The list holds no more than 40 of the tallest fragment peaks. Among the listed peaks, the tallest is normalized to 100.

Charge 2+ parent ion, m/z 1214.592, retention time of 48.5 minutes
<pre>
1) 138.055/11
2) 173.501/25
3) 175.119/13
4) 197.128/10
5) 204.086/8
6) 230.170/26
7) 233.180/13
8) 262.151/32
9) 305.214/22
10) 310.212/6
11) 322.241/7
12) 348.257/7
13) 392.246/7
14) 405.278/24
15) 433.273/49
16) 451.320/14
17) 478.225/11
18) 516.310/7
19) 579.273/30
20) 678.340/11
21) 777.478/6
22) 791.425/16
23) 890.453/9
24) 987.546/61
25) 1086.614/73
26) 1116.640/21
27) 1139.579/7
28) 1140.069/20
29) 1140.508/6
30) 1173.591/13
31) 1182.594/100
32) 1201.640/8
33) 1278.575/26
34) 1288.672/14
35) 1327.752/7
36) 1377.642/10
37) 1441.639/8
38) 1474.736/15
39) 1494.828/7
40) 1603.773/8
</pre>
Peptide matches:
  [+304.2071]-QM[+15.9949]GSTEGESDVPVLVTSESR (prob. 99%)
Monoisotopic mass: 2427.1760 Da
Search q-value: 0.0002
Measured neutral mass: 2427.169 Da
Fragment annotation:
* 175.119 = y1
* 197.128 = VP internal
* 262.151 = y2
* 305.214 = cleaved tag
* 310.212 = PVL internal
* 405.278 = a1
* 433.273 = b1
* 478.225 = y4
* 516.310 = b2-CH4SO
* 579.273 = y5
* 678.340 = y6
* 791.425 = y7
* 890.453 = b6-CH4SO
* 987.546 = y9
* 1086.614 = y10
* 1140.508 = b8
* 1182.594 = precursor-CH4SO 2+
* 1201.640 = y11
* 1278.575 = b10-CH4SO
* 1288.672 = y12
* 1377.642 = b11-CH4SO
* 1441.639 = b11
* 1474.736 = y14
* 1603.773 = y15

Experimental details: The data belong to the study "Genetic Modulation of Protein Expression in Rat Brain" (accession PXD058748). Organism of origin: Rattus norvegicus. Conditions of this sample: material: whole brain. Digest: trypsin. Peptides were fragmented with HCD and the spectra were recorded on Orbitrap Fusion.